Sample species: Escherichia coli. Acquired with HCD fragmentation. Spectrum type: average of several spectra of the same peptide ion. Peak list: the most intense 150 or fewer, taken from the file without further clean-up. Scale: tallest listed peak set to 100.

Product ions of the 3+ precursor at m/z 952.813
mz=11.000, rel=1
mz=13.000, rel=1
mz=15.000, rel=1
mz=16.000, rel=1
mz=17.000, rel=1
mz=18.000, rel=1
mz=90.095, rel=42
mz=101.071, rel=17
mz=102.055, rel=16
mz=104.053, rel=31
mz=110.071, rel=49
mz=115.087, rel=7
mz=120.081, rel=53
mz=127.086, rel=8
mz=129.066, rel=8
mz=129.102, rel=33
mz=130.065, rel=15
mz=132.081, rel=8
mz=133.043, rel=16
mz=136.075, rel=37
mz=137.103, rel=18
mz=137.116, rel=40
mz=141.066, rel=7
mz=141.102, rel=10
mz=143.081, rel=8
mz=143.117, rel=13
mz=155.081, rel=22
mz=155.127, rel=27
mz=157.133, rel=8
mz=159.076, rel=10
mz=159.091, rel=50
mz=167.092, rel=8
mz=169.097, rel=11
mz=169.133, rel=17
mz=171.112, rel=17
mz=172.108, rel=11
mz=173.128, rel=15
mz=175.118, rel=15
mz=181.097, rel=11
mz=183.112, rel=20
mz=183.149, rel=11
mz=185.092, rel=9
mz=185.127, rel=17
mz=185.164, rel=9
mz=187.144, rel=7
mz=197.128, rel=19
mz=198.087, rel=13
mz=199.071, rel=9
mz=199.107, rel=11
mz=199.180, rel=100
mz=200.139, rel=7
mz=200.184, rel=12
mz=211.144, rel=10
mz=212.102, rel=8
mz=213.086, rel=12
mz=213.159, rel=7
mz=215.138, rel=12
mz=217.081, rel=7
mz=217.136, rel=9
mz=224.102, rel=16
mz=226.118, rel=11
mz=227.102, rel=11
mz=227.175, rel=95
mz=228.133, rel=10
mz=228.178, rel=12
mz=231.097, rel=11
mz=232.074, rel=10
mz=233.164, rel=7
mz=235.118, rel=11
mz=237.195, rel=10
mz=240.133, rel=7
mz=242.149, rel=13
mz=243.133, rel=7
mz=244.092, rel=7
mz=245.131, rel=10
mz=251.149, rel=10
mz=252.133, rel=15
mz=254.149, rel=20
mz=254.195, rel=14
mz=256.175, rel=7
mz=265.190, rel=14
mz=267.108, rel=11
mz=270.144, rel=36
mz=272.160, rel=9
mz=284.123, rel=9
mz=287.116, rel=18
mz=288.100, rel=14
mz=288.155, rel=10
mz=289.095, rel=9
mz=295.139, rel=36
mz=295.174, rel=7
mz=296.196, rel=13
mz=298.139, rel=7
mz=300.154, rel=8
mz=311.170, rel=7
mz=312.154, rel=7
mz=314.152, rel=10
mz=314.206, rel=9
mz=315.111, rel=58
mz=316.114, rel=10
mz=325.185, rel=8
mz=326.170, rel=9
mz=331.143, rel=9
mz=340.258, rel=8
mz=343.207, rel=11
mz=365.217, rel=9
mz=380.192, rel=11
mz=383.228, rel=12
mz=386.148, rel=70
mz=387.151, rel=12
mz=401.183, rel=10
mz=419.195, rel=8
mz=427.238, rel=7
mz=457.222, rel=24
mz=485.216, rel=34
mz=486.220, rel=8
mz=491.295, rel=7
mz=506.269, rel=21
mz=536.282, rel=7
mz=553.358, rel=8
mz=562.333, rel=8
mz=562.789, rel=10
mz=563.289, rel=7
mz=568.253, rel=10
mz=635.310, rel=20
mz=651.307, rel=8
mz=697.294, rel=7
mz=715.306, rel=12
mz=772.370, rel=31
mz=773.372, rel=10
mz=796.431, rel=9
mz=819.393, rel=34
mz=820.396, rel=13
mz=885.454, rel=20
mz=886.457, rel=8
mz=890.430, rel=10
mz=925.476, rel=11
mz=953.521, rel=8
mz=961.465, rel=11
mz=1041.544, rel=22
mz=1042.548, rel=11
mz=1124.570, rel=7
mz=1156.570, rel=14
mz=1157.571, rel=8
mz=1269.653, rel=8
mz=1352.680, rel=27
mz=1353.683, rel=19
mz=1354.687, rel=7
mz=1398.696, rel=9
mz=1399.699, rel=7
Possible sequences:
1. ILLSSMPGC[Carbamidomethyl]AVTEVEIDGVLHEYSTK[Label:13C(6)15N(2)] [0.90]
Mods: carbamidomethylation on C9 and a heavy SILAC label on K26
Chemical formula: C118[13C]6H202N28[15N]2O42S2
Calculated monoisotopic mass: 2855.4176 Da
Matched intensity: 45%
Bonds covered: 13 of 25
From protein: DNA-directed RNA polymerase subunit alpha (rpoA, P0A7Z4)
Residues: 46-71
Order not shown by the fragments: S4-V14, G18-V19
Annotation: a2 (199.180), b2 (227.175), int PGC[Carbamidomethyl]A (386.148), int PGC[Carbamidomethyl] (315.111), imm H (110.071), y1-H2O (137.116), imm Y (136.075), int LSS-H2O (270.144), int PGC[Carbamidomethyl]AV (485.216), y6 (772.370), imm M (104.053), y1 (155.127), int VEID (457.222), y9 (1041.544), y4 (506.269), y5 (635.310), y7 (885.454), int AVT-H2O (254.149), imm E (102.055), imm C(cam) (133.043), y10 (1156.570), int LLS-H2O (296.196), int PGC[Carbamidomethyl]A isotope (387.151), b2 isotope (228.178), a2 isotope (200.184), int LHE (380.192), y3(2+) (172.108), y9 isotope (1042.548), y3 (343.207), y6 isotope (773.372), int LSS (288.155), int PGC[Carbamidomethyl] isotope (316.114), y12 (1398.696), int GC[Carbamidomethyl]A (289.095), int AVT (272.160), int C[Carbamidomethyl]AV (331.143), int LLS (314.206), y11 (1269.653), y7 isotope (886.457), int LSSM (419.195), b3 (340.258), int PGC[Carbamidomethyl]AV isotope (486.220), y10 isotope (1157.571), y2 (256.175), y12 isotope (1399.699)